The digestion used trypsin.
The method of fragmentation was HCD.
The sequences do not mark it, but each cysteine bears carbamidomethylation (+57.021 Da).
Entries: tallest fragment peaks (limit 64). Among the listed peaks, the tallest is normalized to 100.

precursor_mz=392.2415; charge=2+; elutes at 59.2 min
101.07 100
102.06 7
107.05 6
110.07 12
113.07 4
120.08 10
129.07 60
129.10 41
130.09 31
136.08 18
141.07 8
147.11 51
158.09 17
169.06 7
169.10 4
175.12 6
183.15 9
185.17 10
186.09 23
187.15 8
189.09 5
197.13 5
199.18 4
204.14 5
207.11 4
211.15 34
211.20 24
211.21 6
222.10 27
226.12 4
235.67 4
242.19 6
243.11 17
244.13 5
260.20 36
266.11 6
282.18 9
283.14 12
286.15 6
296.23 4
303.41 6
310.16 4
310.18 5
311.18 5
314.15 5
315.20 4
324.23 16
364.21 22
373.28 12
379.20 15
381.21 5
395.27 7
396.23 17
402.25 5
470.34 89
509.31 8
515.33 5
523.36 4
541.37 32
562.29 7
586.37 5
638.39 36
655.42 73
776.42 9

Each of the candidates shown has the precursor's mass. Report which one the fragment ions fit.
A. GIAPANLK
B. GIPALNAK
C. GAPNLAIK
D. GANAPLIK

D, that is, GANAPLIK.

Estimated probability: 99%
Assignments:
101.07	a2
129.07	b2
129.10	y1-H2O
130.09	y1-NH3
147.11	y1
158.09	int. AN-CO
169.10	int. AP
183.15	int. PL-CO
186.09	int. AN
211.15	int. PL
235.67	y4^2+
242.19	y2-H2O
243.11	b3
260.20	y2
282.18	int. APL
283.14	int. NAP
286.15	a4
314.15	b4
324.23	int. PLI
373.28	y3
395.27	int. APLI
396.23	int. NAPL
470.34	y4
541.37	y5
638.39	y6-NH3
655.42	y6